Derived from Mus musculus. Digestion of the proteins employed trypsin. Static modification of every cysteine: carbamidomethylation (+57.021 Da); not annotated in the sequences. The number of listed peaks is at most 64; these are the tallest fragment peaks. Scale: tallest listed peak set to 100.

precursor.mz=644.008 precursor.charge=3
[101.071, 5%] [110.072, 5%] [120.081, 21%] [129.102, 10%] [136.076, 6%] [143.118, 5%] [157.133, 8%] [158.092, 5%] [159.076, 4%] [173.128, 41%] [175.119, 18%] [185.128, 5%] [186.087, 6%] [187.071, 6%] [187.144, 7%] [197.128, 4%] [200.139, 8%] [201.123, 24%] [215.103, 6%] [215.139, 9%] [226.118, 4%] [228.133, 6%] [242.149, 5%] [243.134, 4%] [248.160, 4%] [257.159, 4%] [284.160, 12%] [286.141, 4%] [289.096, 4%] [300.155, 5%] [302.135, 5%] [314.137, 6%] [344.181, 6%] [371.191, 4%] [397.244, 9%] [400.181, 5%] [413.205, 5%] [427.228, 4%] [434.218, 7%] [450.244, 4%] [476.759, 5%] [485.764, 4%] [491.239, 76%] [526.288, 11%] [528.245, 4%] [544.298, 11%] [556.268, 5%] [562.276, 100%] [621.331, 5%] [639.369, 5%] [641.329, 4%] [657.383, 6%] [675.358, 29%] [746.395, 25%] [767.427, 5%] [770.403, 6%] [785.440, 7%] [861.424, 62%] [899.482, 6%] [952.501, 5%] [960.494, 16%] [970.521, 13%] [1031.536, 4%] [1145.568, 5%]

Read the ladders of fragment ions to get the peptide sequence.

Since the precursor at m/z 644.008 has charge 3+, its neutral mass is 1929.002 Da.

y fragments, read from the C-terminus, starting with one water and one proton (19.018):
y1 175.119: +156.101 = R
y3 434.218: +259.099 = a gap that fits C(+57.02) + V, or M + Q (order open)
y4 491.239: +57.021 = G
y5 562.276: +71.037 = A
y6 675.358: +113.082 = L/I
y7 746.395: +71.037 = A
y8 861.424: +115.029 = D
y9 960.494: +99.070 = V
y10 1031.536: +71.042 = A
y11 1145.568: +114.032 = N
Intact peptide (MH+) less the final y ion: 784.44 = a stretch of undetermined residues

b ions, from the N-terminus, starting at a proton (1.007):
b2 201.123: +200.116 = a gap that fits L/I + S, or T + V (order open)
b ion 544.298: +343.175 = a stretch of undetermined residues
b ion 657.383: +113.085 = L/I
b ion 785.440: +128.057 = Q
b ion 899.482: +114.042 = N
b ion 970.521: +71.039 = A

These singly charged ions give only part of the sequence: [gap 200.116][gap 343.175]LQNAVDALAG[gap 259.099]R. Leu and Ile weigh the same, so both are written L.

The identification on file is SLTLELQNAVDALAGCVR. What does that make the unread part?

200.116: SL, 200.116 by calculation
343.175: TLE, 343.174 by calculation
259.099: C(+57.02)V, 259.099 by calculation
The whole peptide comes to 1928.999 Da, against 1929.002 measured.

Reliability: secure
Peaks accounted for: 175.12 -> y1, 434.22 -> y3, 491.24 -> y4, 562.28 -> y5, 675.36 -> y6, 746.40 -> y7, 861.42 -> y8, 960.49 -> y9, 1031.54 -> y10, 1145.57 -> y11, 201.12 -> b2, 544.30 -> b5, 657.38 -> b6, 785.44 -> b7, 899.48 -> b8, 970.52 -> b9, 158.09 -> y1-NH3, 257.16 -> y2-NH3, 284.16 -> b3-H2O, 397.24 -> b4-H2O, 526.29 -> b5-H2O, 639.37 -> b6-H2O, 767.43 -> b7-H2O, 952.50 -> b9-H2O, 173.13 -> a2, 157.13 -> internal AL-CO, 159.08 -> internal DA-CO, 185.13 -> internal AL, 186.09 -> internal NA, 187.07 -> internal DA, 187.14 -> internal LT-CO, 197.13 -> internal LT-H2O, 215.10 -> internal VD, 215.14 -> internal LT, 242.15 -> internal LQ, 243.13 -> internal LE, 286.14 -> internal AVD, 289.10 -> internal AGC, 300.16 -> internal DAL, 344.18 -> internal TLE, 371.19 -> internal ELQ, 400.18 -> internal NAVD, 427.23 -> internal LQNA, 101.07 -> immonium Q